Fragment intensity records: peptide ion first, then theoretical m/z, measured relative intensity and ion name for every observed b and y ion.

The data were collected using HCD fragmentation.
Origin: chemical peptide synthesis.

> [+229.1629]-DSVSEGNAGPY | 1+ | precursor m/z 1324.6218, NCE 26
279.13	20	y2+
336.16	12	y3+
345.20	56	b1+
407.19	3	y4+
432.23	26	b2+
531.30	90	b3+
578.26	4	y6+
618.33	45	b4+
707.30	3	y7+
747.37	100	b5+
794.33	11	y8+
804.39	34	b6+
893.40	2	y9+
918.44	69	b7+
980.43	3	y10+
989.47	94	b8+
1046.50	69	b9+
1143.55	3	b10+

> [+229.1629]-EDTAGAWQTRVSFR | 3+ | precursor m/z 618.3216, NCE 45
175.12	78	y1+
322.19	10	y2+
359.21	21	b1+
383.22	2	y6++
409.22	23	y3+
447.25	3	y7++
474.24	60	b2+
508.29	26	y4+
540.29	3	y8++
575.29	45	b3+
575.81	2	y9++
639.84	5	y11++
646.32	30	b4+
664.39	2	y5+
673.34	4	b10++
690.36	14	y12++
703.35	100	b5+
747.88	3	y13++
766.39	2	b12++
774.38	50	b6+
960.46	7	b7+
1079.57	7	y8+
1207.63	3	y10+

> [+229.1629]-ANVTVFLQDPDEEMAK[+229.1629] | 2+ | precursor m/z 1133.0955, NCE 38
301.21	25	b1+
376.28	40	y1+
415.25	58	b2+
447.31	29	y2+
514.32	38	b3+
578.35	24	y3+
615.37	81	b4+
707.40	8	y4+
714.43	59	b5+
836.44	26	y5+
861.50	46	b6+
974.59	15	b7+
1048.52	100	y7+
1102.65	7	b8+
1217.67	25	b9+